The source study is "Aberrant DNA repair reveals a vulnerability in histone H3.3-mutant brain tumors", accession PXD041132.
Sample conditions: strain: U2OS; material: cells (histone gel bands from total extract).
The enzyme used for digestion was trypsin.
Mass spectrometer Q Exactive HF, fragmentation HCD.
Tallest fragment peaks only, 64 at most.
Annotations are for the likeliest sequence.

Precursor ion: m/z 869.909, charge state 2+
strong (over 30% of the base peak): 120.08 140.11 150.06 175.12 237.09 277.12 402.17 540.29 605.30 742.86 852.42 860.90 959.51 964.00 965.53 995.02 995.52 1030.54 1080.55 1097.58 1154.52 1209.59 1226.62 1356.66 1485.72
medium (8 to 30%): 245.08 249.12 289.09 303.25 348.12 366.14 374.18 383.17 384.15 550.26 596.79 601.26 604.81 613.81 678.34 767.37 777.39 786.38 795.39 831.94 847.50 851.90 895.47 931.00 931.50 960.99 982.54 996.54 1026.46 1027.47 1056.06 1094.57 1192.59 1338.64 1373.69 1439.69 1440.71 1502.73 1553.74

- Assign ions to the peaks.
  150.06 = y1, 237.09 = y2, 366.14 = y3, 1026.46 = y8, 1154.52 = y9, 1338.64 = y10, 1439.69 = y11, 1553.74 = y12, 982.54 = b8, 1097.58 = b9, 1226.62 = b10, 613.81 = b10²⁺, 1373.69 = b11, 1502.73 = b12, 795.39 = b13²⁺, 348.12 = y3-H2O, 383.17 = b4-H2O, 384.15 = b4-NH3, 965.53 = b8-NH3, 1080.55 = b9-NH3, 540.29 = b9-H2O²⁺, 1209.59 = b10-NH3, 604.81 = b10-H2O²⁺, 605.30 = b10-NH3²⁺, 1356.66 = b11-NH3, 678.34 = b11-H2O²⁺, 1485.72 = b12-NH3, 742.86 = b12-H2O²⁺, 786.38 = b13-H2O²⁺, 860.90 = prec-H2O²⁺, 245.08 = internal DE, 249.12 = internal EF-CO, 277.12 = internal EF, 120.08 = immonium F, 1440.71 = y11 M+1

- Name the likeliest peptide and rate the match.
  - QGNTK[+56.0262]QRIDEFESM | 0.90

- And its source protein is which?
  Moesin (MSN, P26038), residues 564 to 577.

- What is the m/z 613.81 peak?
  The ion b10²⁺ accounts for m/z 613.81: the first 10 residues (QGNTKQRIDE), charge 2+.